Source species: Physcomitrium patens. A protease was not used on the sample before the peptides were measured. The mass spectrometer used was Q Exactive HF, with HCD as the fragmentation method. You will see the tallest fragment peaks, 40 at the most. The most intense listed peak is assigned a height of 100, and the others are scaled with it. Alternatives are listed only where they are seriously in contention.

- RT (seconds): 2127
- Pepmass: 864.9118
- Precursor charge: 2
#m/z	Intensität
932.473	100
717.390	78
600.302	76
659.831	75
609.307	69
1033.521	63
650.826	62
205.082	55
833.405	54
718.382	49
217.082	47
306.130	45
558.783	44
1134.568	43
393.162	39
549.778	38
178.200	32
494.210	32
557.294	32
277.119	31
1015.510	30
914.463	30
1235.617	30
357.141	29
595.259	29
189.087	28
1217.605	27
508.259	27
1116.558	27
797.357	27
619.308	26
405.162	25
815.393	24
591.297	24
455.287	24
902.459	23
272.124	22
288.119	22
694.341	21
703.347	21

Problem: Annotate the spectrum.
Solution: 205.082 = y2; 306.130 = y3; 393.162 = y4; 494.210 = y5; 595.259 = y6; 797.357 = y8; 277.119 = b2; 619.308 = b5; 718.382 = b6; 833.405 = b7; 932.473 = b8; 1033.521 = b9; 1134.568 = b10; 1235.617 = b11; 288.119 = y3-H2O; 815.393 = b7-H2O; 914.463 = b8-H2O; 1015.510 = b9-H2O; 508.259 = b9-H2O^2; 1116.558 = b10-H2O; 558.783 = b10-H2O^2; 1217.605 = b11-H2O; 609.307 = b11-H2O^2; 659.831 = b12-H2O^2; 703.347 = b13-H2O^2; 189.087 = int. TS; 217.082 = int. TD; 405.162 = int. TSTD

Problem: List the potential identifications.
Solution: EFVKDVDVTTTTSTDA
ID confidence: 99%

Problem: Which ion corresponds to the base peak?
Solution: m/z 932.473 = b8; the first 8 residues (EFVKDVDV), charge 1+.

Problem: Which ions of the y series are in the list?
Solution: y2, y3, y4, y5, y6 and y8.

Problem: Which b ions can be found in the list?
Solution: b2, b5, b6, b7, b8, b9, b10 and b11.